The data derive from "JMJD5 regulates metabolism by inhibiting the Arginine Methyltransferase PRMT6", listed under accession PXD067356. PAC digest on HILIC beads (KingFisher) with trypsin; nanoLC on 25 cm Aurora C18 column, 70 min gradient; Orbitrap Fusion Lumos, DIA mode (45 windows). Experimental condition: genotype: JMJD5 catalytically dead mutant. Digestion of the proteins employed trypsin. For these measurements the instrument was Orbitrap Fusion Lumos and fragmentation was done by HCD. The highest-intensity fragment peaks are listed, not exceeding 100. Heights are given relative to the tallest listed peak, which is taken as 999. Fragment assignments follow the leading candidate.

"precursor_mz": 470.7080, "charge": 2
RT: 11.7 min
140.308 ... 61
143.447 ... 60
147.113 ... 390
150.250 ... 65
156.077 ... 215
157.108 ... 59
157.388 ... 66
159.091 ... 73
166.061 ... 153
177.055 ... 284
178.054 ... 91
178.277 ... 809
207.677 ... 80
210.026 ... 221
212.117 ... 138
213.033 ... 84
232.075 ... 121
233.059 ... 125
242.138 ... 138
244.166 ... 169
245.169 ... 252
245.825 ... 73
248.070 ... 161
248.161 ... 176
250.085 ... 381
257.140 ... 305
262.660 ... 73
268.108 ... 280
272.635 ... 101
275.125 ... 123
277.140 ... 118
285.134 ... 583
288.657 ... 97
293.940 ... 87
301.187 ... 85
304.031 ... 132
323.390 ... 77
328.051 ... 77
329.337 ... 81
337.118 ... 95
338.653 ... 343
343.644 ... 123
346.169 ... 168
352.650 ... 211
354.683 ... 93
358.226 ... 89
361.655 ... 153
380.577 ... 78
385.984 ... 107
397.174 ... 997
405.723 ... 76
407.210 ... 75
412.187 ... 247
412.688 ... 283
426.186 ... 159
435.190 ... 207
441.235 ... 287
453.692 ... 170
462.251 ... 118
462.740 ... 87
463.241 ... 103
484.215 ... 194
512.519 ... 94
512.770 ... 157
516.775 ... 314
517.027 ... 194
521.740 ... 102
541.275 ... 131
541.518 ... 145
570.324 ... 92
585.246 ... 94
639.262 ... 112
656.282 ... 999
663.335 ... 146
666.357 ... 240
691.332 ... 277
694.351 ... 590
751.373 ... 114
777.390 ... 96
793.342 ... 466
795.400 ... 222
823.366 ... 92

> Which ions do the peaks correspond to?
250.085 y2 +C(+57.02)A
337.118 y3 +S
656.282 y5 +RY
793.342 y6 +H
397.174 y6²⁺
285.134 b2 +FH
441.235 b3 +R
691.332 b5 +YS
346.169 b5²⁺
426.186 b6²⁺ +C(+57.02)
232.075 y2-H2O
639.262 y5-NH3
257.140 a2
663.335 a5

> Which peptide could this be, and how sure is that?
FHRYSC(+57.02)A
Probability: 98%

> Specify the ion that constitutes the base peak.
The peak at m/z 656.282 comes from y5, that is, the last 5 residues (RYSCA), charge 1+.

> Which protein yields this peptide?
E3 SUMO-protein ligase ZNF451 (ZNF451, Q9Y4E5, Homo sapiens), residues 633 to 639 (other genes whose proteins hold it: 2).

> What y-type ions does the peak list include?
y2, y3, y5 and y6.

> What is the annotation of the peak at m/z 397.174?
The peak at m/z 397.174 comes from y6²⁺, that is, the last 6 residues (HRYSCA), charge 2+.